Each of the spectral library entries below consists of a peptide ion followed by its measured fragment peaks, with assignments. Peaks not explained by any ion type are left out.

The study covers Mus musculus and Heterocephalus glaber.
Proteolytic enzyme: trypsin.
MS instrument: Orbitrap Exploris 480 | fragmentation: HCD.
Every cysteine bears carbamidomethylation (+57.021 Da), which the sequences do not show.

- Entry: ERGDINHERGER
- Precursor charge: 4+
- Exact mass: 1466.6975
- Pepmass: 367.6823
| Ion m/z | abundance | annotation |
| :--- | :--- | :--- |
| 110.072 | 2546 | imm H |
| 112.087 | 1294 | imm R-NH3 |
| 175.120 | 3198 | y1+ |
| 261.800 | 2466 | y6+++ |
| 269.127 | 1001 | b2-NH3+ |
| 286.152 | 1993 | b2+ |
| 304.163 | 1230 | y2+ |
| 323.668 | 2690 | y5++ |
| 363.427 | 1992 | p-NH3++++ |
| 383.682 | 1343 | y6-NH3++ |
| 392.198 | 7446 | y6++ |
| 440.189 | 1990 | b4-H2O+ |
| 440.704 | 6279 | y7-NH3++ |
| 449.219 | 5292 | y7++ |
| 458.200 | 9999 | b4+ |
| 571.287 | 1016 | b5+ |
| 685.331 | 887 | b6+ |
Reliability: secure

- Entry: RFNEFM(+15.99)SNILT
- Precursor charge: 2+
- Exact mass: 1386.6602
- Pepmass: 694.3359
| Ion m/z | abundance | annotation |
| :--- | :--- | :--- |
| 120.066 | 556 | y1+ |
| 120.081 | 2042 | imm F |
| 202.083 | 1126 | internal SN |
| 215.139 | 2108 | y2-H2O+ |
| 233.150 | 2030 | y2+ |
| 347.670 | 1527 | b5++ |
| 349.118 | 602 | internal M(+15.99)SN |
| 412.673 | 578 | b6-NH3++ |
| 418.219 | 629 | b3+ |
| 421.187 | 3850 | b6++ |
| 455.699 | 602 | b7-H2O++ |
| 464.706 | 602 | b7++ |
| 512.717 | 1152 | b8-H2O++ |
| 547.263 | 3872 | b4+ |
| 578.272 | 1864 | b9++ |
| 841.370 | 4848 | b6+ |
| 910.388 | 884 | b7-H2O+ |
| 928.398 | 1221 | b7+ |
| 978.443 | 2878 | b8-CH4SO+ |
| 1042.442 | 9999 | b8+ |
| 1091.522 | 1731 | b9-CH4SO+ |
| 1127.528 | 6276 | a9+ |
| 1155.526 | 4732 | b9+ |
Reliability: secure

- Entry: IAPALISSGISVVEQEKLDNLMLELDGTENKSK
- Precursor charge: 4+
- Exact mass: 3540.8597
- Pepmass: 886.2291
| Ion m/z | abundance | annotation |
| :--- | :--- | :--- |
| 129.102 | 1248 | y1-H2O+ |
| 141.102 | 2846 | internal AP-CO |
| 157.134 | 2236 | a2+ |
| 169.097 | 7636 | internal AP |
| 185.129 | 2520 | b2+ |
| 240.134 | 1258 | internal APA |
| 243.134 | 900 | internal LE |
| 282.181 | 9999 | b3+ |
| 325.226 | 907 | a4+ |
| 345.178 | 1382 | y6-NH3++ |
| 353.219 | 2361 | b4+ |
| 395.266 | 2669 | internal PALI |
| 438.307 | 906 | a5+ |
| 466.303 | 2242 | b5+ |
| 476.283 | 941 | y4+ |
| 482.297 | 893 | internal PALIS |
| 496.258 | 883 | y9++ |
| 605.325 | 790 | y5+ |
| 617.317 | 1009 | y11++ |
| 706.372 | 910 | y6+ |
| 763.395 | 5928 | y7+ |
| 878.423 | 5982 | y8+ |
| 959.494 | 781 | y26+++ |
| 988.507 | 1950 | y27+++ |
| 991.505 | 4176 | y9+ |
| 1102.537 | 1022 | y10-H2O+ |
| 1120.550 | 4841 | y10+ |
| 1167.582 | 1648 | y20++ |
| 1208.608 | 741 | y21-NH3++ |
| 1217.116 | 1998 | y21++ |
| 1217.618 | 3831 | y21++ M+1 |
| 1233.633 | 3869 | y11+ |
| 1266.660 | 893 | y22++ |
| 1301.656 | 758 | y23-NH3++ |
| 1310.164 | 2815 | y23++ |
| 1364.667 | 1495 | y12+ |
| 1482.250 | 1617 | y27++ |
Reliability: probable